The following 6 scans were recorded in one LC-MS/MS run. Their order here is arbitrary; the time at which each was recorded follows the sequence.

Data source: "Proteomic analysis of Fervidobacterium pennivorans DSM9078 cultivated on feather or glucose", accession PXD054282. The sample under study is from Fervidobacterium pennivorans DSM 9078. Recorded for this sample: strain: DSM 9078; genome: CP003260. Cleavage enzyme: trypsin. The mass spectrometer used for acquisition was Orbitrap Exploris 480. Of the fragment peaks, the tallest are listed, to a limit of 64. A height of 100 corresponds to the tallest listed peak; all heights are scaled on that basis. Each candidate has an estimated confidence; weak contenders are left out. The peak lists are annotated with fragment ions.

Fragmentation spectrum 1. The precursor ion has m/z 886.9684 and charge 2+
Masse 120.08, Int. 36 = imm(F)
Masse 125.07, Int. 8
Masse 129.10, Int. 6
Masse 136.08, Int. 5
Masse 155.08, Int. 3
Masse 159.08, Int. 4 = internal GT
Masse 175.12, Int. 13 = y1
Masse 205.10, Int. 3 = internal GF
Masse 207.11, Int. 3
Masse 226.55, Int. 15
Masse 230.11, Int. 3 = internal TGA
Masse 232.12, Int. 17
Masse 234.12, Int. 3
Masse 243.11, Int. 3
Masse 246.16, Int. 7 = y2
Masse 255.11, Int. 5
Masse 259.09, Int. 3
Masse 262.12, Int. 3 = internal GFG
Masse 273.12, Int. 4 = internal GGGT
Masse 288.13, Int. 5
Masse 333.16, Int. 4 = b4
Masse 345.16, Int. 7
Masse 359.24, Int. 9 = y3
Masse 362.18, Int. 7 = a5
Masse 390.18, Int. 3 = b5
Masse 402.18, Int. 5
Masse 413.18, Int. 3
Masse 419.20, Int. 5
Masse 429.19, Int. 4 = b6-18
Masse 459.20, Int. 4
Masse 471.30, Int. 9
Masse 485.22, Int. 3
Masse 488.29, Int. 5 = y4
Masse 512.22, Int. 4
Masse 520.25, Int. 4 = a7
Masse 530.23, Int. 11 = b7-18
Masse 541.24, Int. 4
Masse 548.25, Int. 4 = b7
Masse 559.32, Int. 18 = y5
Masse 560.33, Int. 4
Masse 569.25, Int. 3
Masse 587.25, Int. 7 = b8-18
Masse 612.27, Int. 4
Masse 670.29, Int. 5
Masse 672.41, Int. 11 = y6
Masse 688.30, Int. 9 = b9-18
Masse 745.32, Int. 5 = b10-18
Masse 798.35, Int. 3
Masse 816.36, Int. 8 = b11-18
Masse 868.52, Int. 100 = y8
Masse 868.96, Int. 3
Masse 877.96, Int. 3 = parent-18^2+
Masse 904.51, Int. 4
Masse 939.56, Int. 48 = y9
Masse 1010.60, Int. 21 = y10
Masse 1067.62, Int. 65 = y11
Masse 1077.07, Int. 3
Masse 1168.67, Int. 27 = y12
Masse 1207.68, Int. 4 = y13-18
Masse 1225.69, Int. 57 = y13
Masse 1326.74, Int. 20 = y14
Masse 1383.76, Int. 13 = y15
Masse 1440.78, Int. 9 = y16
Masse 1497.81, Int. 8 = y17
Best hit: AGFGGGTGTGAAPVIAEIAR (confidence 99%)
tR = 74.0 min

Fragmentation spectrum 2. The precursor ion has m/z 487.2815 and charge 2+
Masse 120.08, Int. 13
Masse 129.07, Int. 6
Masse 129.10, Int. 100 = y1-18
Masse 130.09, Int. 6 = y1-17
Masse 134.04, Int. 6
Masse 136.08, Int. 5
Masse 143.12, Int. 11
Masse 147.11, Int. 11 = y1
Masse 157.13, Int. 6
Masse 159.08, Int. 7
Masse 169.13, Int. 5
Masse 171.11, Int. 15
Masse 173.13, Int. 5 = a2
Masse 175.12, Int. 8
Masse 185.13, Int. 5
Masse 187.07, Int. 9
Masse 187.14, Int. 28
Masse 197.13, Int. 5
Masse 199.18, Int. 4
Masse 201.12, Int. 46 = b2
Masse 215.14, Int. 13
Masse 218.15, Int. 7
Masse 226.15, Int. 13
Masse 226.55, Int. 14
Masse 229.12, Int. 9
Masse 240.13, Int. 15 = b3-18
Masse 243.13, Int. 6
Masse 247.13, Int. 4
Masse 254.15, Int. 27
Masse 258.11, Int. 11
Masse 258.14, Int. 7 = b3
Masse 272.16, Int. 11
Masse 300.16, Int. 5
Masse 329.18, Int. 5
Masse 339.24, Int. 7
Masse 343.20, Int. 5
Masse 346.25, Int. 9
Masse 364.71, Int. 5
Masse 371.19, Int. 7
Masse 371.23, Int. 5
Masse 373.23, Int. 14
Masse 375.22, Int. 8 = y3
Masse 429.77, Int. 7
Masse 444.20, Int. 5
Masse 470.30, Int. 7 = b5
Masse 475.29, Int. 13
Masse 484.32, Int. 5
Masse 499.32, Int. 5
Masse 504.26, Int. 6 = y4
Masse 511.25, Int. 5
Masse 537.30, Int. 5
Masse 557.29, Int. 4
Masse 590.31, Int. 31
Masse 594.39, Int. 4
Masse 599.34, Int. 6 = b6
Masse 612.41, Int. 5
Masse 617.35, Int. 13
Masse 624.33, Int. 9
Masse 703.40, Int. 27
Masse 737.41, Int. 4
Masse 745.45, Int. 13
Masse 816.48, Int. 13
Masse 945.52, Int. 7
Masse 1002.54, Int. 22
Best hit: LSGIVEEVK (confidence 98%)
tR = 56.2 min

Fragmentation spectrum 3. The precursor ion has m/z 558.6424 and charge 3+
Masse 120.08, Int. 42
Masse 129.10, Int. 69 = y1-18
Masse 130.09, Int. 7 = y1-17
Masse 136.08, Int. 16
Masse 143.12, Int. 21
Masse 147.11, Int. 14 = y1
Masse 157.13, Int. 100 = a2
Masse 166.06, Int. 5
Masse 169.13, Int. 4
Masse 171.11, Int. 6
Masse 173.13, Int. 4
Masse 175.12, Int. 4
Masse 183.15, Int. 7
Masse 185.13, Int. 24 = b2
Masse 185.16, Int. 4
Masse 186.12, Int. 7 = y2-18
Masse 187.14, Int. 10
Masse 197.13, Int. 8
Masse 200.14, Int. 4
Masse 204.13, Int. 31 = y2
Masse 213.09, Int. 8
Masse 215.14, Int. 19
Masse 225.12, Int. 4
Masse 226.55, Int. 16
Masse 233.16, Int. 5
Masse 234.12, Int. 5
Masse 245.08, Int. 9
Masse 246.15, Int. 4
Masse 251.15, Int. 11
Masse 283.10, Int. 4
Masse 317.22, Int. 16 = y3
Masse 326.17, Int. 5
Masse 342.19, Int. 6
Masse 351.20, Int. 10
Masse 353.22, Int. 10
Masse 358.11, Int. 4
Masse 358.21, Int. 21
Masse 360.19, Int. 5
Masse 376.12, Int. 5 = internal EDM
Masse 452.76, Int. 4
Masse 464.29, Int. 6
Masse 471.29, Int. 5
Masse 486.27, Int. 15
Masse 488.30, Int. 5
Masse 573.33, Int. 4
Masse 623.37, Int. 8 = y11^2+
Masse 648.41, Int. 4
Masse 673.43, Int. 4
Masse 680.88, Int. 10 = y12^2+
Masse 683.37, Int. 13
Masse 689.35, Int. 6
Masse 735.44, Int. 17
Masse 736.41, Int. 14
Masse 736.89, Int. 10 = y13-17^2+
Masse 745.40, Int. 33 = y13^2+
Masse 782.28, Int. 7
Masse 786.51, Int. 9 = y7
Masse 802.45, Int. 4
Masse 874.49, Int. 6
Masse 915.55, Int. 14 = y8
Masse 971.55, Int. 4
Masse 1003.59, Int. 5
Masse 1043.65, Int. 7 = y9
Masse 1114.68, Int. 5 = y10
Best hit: AIEDMAKELN(deam)KILGK (confidence 95%)
tR = 87.3 min

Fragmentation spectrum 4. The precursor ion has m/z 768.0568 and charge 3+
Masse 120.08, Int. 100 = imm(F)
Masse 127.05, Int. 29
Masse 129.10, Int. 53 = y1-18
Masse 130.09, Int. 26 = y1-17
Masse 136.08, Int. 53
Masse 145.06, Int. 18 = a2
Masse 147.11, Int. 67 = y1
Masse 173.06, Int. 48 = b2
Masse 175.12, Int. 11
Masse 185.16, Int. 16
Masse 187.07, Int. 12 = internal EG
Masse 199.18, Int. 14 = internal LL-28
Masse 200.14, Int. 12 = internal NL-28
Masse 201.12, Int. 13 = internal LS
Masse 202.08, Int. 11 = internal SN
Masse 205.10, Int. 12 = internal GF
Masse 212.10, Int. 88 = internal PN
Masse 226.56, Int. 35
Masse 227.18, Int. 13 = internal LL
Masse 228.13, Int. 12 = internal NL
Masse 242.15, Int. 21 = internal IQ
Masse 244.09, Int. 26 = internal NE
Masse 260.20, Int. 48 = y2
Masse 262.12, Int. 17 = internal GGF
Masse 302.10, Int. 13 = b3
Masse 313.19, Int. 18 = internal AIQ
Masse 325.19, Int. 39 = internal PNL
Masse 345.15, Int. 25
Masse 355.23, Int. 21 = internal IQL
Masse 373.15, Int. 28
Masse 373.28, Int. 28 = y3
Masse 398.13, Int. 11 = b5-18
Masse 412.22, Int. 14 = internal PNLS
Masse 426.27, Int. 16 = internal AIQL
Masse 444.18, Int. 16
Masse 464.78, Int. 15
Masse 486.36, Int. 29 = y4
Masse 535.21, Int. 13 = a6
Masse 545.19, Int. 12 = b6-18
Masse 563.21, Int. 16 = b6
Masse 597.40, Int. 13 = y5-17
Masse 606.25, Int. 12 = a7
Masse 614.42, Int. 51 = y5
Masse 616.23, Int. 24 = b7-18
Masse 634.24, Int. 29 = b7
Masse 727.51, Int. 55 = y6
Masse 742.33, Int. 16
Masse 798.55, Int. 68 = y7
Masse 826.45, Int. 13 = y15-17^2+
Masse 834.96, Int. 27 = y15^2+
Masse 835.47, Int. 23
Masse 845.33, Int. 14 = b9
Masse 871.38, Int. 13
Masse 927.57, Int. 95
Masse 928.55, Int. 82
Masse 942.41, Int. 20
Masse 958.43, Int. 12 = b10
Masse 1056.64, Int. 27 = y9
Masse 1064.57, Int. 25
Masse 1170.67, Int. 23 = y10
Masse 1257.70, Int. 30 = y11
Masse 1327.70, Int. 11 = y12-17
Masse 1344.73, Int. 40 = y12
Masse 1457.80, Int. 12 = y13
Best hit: GDEGGFAPNLSSNEEAIQLLIK (confidence 99%)
tR = 97.1 min

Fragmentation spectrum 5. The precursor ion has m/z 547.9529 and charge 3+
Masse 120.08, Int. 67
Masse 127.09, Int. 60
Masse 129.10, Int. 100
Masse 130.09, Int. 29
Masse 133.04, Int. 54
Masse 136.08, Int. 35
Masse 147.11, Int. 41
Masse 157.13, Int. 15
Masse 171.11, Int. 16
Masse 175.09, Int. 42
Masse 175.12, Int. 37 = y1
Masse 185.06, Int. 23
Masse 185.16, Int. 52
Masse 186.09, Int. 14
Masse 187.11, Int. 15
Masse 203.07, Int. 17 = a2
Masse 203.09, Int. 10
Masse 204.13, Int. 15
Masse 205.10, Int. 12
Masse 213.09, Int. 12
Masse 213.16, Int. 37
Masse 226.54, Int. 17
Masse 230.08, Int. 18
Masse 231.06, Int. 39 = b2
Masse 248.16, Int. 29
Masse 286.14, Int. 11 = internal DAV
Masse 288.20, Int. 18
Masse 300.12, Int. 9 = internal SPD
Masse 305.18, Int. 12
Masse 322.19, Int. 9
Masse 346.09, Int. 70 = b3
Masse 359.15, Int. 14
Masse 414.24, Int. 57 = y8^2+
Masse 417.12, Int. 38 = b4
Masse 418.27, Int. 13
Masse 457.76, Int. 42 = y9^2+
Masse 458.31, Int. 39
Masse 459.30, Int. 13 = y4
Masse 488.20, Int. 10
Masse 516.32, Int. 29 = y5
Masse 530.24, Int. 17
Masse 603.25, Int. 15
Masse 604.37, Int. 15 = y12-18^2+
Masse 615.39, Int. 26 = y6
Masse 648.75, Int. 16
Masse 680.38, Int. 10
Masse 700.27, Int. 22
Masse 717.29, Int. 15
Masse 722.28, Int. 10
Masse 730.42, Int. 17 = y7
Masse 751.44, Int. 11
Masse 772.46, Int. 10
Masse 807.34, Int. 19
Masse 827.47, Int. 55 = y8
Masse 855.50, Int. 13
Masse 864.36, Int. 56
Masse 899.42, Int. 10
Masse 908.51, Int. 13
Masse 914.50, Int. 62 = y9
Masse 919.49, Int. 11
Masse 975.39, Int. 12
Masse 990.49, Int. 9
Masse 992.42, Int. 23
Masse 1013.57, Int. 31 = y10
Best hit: DDDAVIVSPDVGGVKR (confidence 99%)
tR = 48.7 min

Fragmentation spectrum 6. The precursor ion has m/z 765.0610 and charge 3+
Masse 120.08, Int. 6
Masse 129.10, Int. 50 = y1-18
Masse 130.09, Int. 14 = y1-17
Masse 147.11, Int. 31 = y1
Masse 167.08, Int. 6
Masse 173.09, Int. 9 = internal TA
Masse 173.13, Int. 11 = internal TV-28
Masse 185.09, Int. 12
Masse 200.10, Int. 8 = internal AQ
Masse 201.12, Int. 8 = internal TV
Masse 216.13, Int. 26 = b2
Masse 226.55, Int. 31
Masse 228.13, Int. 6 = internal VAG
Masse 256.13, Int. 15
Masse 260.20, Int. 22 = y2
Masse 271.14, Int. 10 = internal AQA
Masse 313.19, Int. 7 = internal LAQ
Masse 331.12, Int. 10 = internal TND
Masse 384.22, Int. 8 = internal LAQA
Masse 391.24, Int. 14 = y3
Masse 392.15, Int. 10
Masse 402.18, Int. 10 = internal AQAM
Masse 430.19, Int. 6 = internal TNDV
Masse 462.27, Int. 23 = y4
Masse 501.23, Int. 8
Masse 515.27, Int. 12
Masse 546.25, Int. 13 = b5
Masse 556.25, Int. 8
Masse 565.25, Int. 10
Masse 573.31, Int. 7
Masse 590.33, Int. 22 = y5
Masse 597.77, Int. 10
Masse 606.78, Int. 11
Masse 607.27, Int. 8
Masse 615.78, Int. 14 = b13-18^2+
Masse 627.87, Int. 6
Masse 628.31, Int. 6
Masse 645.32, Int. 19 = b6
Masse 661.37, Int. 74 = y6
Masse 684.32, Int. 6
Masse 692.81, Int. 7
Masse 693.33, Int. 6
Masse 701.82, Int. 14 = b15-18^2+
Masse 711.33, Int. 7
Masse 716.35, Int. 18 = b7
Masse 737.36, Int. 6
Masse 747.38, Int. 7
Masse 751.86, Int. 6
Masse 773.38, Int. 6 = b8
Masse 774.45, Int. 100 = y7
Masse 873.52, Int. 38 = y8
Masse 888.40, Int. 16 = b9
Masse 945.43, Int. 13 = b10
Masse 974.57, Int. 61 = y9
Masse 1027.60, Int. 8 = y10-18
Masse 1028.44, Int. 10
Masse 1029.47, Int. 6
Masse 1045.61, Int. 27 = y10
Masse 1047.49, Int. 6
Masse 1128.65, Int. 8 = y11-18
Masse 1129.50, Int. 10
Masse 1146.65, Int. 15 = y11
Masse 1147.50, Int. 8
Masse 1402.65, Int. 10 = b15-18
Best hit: SKTNDVAGDGTTTATVLAQAMIK (confidence 99%)
tR = 70.8 min